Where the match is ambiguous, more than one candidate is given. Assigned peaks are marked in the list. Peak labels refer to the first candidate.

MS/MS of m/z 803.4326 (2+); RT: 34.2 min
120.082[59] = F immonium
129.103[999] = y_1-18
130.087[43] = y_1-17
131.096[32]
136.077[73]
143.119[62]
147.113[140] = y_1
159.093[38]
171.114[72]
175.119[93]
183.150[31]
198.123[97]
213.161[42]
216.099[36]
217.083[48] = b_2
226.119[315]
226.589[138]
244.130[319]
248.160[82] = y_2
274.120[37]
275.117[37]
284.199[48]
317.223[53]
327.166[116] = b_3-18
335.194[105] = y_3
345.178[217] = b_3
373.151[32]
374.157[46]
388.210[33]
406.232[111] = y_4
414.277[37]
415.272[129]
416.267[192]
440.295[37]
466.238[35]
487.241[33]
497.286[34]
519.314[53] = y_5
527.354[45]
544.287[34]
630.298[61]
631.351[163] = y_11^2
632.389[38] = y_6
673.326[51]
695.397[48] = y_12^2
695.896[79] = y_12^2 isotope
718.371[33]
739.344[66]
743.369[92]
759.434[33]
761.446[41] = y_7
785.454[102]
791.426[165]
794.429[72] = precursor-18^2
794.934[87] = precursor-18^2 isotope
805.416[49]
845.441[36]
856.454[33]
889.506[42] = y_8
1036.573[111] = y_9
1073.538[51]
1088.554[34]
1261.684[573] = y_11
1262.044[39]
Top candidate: TN[Deamidated]KPQFQEIIASTK
Certainty: 98%
Formula: C71H116N18O24
Calculated monoisotopic mass: 1604.8410 Da
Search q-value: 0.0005
Measured neutral mass: 1604.851 Da
Stretches of unproven order: T1-N2, P4-Q5

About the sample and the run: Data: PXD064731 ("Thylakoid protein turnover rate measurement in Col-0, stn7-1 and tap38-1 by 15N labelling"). The sample was sourced from Arabidopsis thaliana. Digestion: trypsin. The measurements used Orbitrap Exploris 240 as the mass spectrometer and HCD for fragmentation.